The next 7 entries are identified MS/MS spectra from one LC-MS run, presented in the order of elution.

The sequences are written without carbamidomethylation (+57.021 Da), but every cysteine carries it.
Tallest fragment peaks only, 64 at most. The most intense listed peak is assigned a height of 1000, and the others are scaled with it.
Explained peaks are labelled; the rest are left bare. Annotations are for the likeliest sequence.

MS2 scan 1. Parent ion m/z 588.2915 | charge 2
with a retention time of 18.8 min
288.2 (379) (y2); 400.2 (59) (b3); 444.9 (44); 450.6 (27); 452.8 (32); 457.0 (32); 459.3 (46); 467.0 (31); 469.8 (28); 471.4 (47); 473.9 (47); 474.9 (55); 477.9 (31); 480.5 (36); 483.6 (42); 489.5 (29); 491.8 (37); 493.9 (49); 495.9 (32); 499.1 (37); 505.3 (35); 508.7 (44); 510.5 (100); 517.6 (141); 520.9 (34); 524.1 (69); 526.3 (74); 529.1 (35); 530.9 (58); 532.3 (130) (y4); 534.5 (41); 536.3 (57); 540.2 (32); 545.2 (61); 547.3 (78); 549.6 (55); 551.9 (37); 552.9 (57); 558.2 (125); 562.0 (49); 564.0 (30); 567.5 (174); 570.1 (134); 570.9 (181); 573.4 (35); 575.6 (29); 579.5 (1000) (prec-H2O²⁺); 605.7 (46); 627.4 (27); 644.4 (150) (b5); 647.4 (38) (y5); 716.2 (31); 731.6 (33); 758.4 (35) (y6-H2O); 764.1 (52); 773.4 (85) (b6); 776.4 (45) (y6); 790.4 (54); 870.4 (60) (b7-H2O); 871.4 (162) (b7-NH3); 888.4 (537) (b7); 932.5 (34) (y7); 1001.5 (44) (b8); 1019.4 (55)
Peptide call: SRREDEDLR (prob. 0.99)
Monoisotopic mass: 1174.5691 Da
Precursor mass error: -0.5 ppm
Order not fixed by the main ion series: S1-R2

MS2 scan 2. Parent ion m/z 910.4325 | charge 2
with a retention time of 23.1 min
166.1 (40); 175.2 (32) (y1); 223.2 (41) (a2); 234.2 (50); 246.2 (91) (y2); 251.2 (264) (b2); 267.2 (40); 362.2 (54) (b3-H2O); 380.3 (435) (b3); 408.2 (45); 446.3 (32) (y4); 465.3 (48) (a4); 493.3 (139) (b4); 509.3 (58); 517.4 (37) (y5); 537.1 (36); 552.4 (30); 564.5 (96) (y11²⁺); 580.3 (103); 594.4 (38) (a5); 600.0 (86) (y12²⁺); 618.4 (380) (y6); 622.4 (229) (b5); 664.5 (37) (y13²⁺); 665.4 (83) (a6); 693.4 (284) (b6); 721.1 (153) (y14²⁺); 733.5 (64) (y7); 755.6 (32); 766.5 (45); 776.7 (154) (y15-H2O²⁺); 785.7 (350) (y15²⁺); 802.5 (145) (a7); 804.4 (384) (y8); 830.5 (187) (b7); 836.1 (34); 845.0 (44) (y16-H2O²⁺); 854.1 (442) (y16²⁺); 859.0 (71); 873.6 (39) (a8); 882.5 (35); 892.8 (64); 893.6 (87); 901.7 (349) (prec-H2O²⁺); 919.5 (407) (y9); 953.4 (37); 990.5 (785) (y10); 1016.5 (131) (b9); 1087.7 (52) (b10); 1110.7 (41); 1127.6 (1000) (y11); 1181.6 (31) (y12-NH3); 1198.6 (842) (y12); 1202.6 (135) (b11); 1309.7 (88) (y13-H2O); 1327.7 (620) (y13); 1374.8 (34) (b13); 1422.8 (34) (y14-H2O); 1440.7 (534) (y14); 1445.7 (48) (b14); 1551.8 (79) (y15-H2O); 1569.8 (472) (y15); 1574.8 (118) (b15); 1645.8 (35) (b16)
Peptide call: LHELEAHADADTAAEAR (prob. 0.99)
Monoisotopic mass: 1818.8497 Da
Precursor mass error: +0.4 ppm
Order not fixed by the main ion series: none

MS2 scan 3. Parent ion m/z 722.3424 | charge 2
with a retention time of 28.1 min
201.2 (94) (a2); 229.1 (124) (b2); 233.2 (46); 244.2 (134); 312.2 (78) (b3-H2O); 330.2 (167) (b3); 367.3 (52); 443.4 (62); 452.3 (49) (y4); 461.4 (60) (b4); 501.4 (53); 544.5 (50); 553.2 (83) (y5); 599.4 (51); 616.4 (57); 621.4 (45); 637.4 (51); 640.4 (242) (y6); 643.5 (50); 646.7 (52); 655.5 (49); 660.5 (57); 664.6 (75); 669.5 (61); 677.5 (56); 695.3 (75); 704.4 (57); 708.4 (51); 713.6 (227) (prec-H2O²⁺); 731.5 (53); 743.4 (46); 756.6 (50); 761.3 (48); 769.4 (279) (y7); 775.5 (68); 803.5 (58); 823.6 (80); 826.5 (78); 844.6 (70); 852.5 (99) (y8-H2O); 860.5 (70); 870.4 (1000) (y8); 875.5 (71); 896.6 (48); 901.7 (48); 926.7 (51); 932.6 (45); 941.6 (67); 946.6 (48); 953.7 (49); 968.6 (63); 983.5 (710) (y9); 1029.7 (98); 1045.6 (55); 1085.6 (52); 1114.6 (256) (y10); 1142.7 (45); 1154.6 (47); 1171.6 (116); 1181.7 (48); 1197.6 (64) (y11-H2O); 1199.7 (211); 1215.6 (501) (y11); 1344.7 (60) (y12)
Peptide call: VETMITESTYGGR (prob. 0.99)
Monoisotopic mass: 1442.6711 Da
Precursor mass error: -0.6 ppm
Order not fixed by the main ion series: Y10-R13

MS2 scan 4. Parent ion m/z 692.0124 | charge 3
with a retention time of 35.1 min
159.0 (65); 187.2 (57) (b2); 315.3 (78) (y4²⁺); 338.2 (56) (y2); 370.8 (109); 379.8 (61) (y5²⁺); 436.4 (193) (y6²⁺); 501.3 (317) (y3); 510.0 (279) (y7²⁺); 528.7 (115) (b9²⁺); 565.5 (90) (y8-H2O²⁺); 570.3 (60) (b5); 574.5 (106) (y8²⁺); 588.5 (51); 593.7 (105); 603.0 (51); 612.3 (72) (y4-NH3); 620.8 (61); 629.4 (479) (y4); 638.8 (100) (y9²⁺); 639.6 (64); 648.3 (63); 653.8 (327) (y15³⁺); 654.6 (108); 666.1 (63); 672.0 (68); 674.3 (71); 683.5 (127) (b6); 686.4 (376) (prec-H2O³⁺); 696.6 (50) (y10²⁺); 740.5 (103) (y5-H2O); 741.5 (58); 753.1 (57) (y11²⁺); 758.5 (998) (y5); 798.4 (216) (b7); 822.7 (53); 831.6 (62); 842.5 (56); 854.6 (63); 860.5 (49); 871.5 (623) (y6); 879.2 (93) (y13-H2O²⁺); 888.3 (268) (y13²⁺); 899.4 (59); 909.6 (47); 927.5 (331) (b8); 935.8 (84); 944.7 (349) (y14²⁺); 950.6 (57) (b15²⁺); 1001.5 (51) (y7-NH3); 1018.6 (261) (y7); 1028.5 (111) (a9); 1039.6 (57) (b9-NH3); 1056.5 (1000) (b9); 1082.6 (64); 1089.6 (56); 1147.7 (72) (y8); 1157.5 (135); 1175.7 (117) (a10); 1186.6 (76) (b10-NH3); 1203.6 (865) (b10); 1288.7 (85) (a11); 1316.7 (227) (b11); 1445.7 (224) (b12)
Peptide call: DALNRIDEEFIEKYYR (prob. 0.99)
Monoisotopic mass: 2073.0167 Da
Precursor mass error: -0.6 ppm
Order not fixed by the main ion series: N4-R5

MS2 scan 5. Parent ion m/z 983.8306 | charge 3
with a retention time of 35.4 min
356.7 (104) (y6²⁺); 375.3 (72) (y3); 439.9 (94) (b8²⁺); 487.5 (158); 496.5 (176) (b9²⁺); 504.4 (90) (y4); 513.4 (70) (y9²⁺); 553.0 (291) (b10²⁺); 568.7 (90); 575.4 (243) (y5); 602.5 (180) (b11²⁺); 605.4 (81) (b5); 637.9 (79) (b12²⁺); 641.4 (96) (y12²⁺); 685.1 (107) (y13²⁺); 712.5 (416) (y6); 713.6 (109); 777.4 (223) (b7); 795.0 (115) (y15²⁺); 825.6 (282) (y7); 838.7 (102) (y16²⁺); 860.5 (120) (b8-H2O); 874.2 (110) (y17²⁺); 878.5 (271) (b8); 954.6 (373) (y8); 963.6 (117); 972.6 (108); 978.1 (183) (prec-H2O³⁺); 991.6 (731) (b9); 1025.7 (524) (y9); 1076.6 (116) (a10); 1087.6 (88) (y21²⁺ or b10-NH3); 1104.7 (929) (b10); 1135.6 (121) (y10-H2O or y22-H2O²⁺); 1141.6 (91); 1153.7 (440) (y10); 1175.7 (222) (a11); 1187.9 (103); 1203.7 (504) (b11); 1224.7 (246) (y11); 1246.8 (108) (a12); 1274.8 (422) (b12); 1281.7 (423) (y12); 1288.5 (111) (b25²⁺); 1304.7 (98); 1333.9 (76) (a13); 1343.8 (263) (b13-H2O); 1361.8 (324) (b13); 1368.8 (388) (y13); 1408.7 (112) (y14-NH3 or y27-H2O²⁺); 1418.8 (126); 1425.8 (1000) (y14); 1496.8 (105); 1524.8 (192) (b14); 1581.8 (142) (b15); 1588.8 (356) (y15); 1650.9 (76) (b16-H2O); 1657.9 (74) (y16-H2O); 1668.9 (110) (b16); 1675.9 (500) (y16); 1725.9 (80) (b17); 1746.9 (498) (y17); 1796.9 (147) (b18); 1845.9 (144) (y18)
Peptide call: DRSFVGDTLLVASYGSGAQAEIHAETVR (prob. 0.95)
Monoisotopic mass: 2948.4628 Da
Precursor mass error: +2.4 ppm
Order not fixed by the main ion series: D1-V5, G6-D7, T26-R28

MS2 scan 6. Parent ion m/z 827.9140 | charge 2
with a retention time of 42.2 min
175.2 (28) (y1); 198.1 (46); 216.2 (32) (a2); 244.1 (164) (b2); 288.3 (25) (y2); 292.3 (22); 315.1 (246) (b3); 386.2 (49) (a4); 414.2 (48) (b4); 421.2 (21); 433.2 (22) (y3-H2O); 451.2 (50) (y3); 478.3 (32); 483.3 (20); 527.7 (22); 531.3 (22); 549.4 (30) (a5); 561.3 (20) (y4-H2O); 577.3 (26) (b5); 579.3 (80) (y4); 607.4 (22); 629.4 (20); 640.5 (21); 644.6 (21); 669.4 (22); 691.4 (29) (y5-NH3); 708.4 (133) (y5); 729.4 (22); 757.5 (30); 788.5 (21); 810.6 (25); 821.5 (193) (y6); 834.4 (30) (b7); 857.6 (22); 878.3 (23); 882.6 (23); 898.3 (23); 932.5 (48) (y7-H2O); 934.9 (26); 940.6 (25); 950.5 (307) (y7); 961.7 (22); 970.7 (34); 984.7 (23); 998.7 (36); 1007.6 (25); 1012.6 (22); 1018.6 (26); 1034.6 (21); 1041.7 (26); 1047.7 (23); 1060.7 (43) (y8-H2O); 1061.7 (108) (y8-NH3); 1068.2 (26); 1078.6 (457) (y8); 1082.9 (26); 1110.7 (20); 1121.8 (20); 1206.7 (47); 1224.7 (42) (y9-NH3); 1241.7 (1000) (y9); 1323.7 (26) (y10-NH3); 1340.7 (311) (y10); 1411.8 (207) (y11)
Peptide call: GWAVYQEIEQYLR (prob. 0.99)
Monoisotopic mass: 1653.8151 Da
Precursor mass error: -1.0 ppm
Order not fixed by the main ion series: G1-W2

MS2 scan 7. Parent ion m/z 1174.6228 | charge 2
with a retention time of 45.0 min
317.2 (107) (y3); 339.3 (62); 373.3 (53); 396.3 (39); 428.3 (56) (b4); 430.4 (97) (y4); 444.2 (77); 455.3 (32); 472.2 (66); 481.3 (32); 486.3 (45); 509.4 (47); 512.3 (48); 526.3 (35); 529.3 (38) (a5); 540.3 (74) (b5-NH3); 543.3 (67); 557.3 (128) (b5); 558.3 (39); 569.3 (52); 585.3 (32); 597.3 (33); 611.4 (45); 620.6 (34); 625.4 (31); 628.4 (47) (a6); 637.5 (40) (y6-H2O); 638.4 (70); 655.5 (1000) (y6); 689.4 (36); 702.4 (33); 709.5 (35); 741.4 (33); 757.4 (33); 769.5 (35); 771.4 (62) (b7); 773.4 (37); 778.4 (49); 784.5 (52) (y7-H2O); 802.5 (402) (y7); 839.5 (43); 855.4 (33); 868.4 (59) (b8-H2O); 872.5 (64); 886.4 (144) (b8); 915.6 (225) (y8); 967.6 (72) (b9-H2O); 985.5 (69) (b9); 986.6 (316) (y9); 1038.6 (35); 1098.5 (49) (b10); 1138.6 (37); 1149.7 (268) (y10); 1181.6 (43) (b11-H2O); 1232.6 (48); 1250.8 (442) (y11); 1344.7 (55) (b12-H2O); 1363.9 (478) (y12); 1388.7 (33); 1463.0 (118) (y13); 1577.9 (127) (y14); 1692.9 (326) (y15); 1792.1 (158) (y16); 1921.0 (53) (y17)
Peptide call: LADQEVDDVLTYALFPQIGLK (prob. 0.99)
Monoisotopic mass: 2347.2311 Da
Precursor mass error: -0.0 ppm
Order not fixed by the main ion series: L1-Q4, P16-Q17, G19-K21

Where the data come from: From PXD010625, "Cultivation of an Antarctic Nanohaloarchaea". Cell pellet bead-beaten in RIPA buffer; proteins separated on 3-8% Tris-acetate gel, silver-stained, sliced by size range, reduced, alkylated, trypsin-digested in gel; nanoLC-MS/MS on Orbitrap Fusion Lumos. The sample: run type: fraction series; organism: Candidatus Nanohaloarchaeum antarcticus with Halorubrum lacusprofundi (enrichment co-culture); material: cells (whole cell protein extract); extract: SDS-PAGE gel slice, in-gel trypsin digest; fraction: gel slice 52-95 kDa. Proteins were digested with trypsin. Analysis was carried out on Orbitrap Fusion Lumos. The fragment scans are low resolution (about ±0.5 m/z).